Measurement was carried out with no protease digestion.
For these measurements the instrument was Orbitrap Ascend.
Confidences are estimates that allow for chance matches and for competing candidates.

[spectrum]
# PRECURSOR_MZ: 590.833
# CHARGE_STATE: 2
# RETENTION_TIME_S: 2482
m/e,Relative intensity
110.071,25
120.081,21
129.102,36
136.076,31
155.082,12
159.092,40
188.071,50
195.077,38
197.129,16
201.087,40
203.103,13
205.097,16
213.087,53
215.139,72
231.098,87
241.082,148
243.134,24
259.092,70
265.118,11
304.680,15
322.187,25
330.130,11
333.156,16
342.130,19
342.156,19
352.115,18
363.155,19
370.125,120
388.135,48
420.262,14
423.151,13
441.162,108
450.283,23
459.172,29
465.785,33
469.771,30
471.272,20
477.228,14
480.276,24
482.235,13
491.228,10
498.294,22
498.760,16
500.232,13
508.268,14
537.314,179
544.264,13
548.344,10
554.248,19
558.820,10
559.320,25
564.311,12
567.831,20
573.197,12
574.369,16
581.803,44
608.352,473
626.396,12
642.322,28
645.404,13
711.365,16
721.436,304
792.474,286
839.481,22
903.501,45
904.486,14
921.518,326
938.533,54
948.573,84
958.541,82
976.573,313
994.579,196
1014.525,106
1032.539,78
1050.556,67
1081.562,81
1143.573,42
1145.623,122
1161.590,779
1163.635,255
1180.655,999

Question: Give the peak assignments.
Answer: 110.07 [H immonium] | 159.09 [W immonium] | 205.10 [y1] | 215.14 [a2] | 243.13 [b2] | 342.16 [y2] | 420.26 [b7²⁺] | 469.77 [y7²⁺] | 480.28 [b8-NH3²⁺] | 626.40 [b5] | 711.37 [y5] | 921.52 [y7-NH3] | 938.53 [y7] | 948.57 [a8] | 976.57 [b8] | 1180.66 [parent]

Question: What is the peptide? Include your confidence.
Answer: ELVKRVNHW
Confidence in the match: 0.95
Probable co-eluting peptide: EEEALASKRF, charge 2, m/z 590.30; its peaks: 259.09 [b2] | 322.19 [y2] | 388.14 [b3] | 450.28 [y3] | 459.17 [b4] | 537.31 [y4] | 608.35 [y5] | 721.44 [y6] | 792.47 [y7] | 1014.53 [b9] | 1050.56 [y9]